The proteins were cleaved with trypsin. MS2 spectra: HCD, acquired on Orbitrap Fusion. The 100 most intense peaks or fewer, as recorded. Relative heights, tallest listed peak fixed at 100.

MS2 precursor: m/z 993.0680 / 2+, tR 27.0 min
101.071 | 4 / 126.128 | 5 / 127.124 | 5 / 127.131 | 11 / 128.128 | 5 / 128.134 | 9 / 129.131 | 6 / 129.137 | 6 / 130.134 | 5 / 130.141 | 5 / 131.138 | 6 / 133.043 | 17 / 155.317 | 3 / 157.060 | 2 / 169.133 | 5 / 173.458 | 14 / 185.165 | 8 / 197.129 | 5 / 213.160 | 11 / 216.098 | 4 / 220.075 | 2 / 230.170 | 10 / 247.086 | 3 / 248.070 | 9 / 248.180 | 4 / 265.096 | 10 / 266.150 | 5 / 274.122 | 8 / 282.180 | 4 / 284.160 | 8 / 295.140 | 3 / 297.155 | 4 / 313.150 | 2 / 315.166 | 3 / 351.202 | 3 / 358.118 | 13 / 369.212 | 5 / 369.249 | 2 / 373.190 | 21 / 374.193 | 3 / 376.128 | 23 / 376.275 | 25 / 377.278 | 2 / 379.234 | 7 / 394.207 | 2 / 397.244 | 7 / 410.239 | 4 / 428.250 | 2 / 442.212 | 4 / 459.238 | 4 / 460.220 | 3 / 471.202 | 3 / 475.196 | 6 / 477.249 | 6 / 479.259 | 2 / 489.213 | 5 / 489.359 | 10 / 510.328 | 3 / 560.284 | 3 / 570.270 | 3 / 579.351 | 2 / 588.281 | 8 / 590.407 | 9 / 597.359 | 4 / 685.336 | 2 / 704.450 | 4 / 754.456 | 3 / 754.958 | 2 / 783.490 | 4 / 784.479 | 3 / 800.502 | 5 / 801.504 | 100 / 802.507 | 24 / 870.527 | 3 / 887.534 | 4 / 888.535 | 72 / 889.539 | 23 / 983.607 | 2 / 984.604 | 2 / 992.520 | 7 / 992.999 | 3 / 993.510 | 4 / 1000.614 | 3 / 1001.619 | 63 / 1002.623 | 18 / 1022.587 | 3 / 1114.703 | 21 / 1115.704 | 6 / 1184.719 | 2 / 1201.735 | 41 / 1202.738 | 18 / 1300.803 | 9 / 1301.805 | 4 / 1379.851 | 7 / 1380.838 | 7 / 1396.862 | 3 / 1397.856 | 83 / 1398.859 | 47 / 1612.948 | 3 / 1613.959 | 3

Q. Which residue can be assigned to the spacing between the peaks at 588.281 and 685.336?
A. The gap amounts to 97.055; the matching residue is proline (P) at residue mass 97.053.

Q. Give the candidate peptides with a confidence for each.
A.
1. VLC(cam)SQPVSILSPNTLK(tmt), probability 99%

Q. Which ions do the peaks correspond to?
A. 376.275: y1; 489.359: y2; 590.407: y3; 704.450: y4; 801.504: y5; 888.535: y6; 1001.619: y7; 1114.703: y8; 1201.735: y9; 1300.803: y10; 1397.856: y11; 1612.948: y13; 213.160: b2; 373.190: b3; 460.220: b4; 588.281: b5; 685.336: b6; 783.490: y5-18; 784.479: y5-17; 870.527: y6-18; 983.607: y7-18; 1184.719: y9-17; 1379.851: y11-18; 1380.838: y11-17; 754.456: y12-18^2; 442.212: b4-18; 570.270: b5-18; 185.165: a2; 560.284: a5; 169.133: internal-PV-28; 197.129: internal-PV; 216.098: internal-SQ; 220.075: internal-C(cam)S-28; 248.070: internal-C(cam)S; 266.150: internal-PVS-18; 274.122: internal-LC(cam); 284.160: internal-PVS; 295.140: internal-SQP-18; 313.150: internal-SQP; 358.118: internal-C(cam)SQ-18; 376.128: internal-C(cam)SQ; 397.244: internal-PVSI; 489.213: internal-LC(cam)SQ; 510.328: internal-PVSIL; 597.359: internal-PVSILS; 101.071: imm Q; 133.043: imm C(cam); 230.170: cleaved tag; 126.128: tag reporter; 127.124: tag reporter; 127.131: tag reporter; 128.128: tag reporter; 128.134: tag reporter; 129.131: tag reporter; 129.137: tag reporter; 130.134: tag reporter; 130.141: tag reporter; 131.138: tag reporter; 374.193: b3 M+1; 377.278: y1 M+1; 754.958: y12-18^2 M+1; 802.507: y5 M+1; 889.539: y6 M+1; 984.604: y7-18 M+1; 1002.623: y7 M+1; 1115.704: y8 M+1; 1202.738: y9 M+1; 1301.805: y10 M+1; 1398.859: y11 M+1; 1613.959: y13 M+1